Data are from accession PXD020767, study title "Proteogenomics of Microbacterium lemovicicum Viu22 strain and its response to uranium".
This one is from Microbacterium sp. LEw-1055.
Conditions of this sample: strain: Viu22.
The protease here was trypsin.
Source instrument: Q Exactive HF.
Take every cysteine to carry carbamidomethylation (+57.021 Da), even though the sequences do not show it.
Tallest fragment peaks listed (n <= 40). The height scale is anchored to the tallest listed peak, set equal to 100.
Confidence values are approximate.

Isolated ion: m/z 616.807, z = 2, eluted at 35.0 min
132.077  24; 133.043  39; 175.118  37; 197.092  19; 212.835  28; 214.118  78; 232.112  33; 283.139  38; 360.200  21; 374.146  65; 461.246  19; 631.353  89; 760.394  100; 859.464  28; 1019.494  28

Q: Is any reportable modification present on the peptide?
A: Negative.

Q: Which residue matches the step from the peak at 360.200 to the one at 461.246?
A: Observed 101.046, residue mass 101.048, matched to threonine (T).

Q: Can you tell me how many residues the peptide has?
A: Length: 11 residues.

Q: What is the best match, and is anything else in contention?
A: VNCVEGITANR
Posterior probability: 0.99
Close rivals: none found

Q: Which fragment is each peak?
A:
y(1): 175.118
y(3): 360.200
y(4): 461.246
y(6): 631.353
y(7): 760.394
y(8): 859.464
y(9): 1019.494
b(2): 214.118
b(3): 374.146
b(2)-NH3: 197.092
C(cam) immonium: 133.043

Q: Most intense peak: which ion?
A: m/z 760.394 represents y(7), namely the last 7 residues (EGITANR), charge 1+.

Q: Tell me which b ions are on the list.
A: b2 and b3.

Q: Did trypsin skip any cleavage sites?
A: None were missed.